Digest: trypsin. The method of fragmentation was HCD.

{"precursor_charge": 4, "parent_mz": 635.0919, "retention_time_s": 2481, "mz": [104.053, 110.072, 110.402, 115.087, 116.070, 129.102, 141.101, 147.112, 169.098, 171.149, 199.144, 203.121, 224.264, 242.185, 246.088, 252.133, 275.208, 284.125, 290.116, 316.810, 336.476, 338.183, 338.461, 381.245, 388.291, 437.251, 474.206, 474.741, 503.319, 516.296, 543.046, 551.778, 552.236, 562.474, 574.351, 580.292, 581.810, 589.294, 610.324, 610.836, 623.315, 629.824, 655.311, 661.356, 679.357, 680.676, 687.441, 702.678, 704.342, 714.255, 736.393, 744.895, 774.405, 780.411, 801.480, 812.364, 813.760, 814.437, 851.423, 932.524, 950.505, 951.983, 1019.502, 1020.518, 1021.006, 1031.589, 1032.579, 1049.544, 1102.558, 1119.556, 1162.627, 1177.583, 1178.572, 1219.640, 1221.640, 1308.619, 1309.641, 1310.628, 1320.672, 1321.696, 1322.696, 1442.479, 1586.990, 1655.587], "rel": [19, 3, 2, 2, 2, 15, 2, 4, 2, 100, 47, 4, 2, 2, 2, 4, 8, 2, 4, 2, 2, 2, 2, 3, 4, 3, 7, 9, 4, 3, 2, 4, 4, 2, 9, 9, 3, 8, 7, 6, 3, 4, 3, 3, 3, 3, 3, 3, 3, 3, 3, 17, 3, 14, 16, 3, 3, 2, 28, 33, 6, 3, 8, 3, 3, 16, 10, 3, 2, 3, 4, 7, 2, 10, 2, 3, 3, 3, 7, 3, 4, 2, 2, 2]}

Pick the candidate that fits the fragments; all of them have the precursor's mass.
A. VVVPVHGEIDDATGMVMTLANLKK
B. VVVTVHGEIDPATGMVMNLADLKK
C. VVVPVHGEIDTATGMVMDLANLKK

B. How many b and y ions match? 6 for A, 21 for B and 13 for C.

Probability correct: 0.99
Peak labels: 104.053 immonium M, 110.072 immonium H, 129.102 y1-H2O, 141.101 internal-PA-CO, 147.112 y1, 169.098 internal-PA, 171.149 a2, 199.144 b2, 242.185 internal-LK, 246.088 internal-MN, 275.208 y2, 284.125 internal-DPA, 290.116 internal-TGM, 338.183 internal-TVH, 381.245 b4-H2O, 388.291 y3, 437.251 internal-VTVH, 503.319 y4, 516.296 y9(2+), 574.351 y5, 581.810 y10(2+), 610.324 y11(2+), 679.357 b14-H2O(2+), 680.676 y19(3+), 687.441 y6, 736.393 y14-NH3(2+), 744.895 y14(2+), 780.411 y22(3+), 801.480 y7, 932.524 y8, 951.983 y18(2+), 1020.518 y19(2+), 1031.589 y9, 1049.544 b10, 1162.627 y10, 1219.640 y11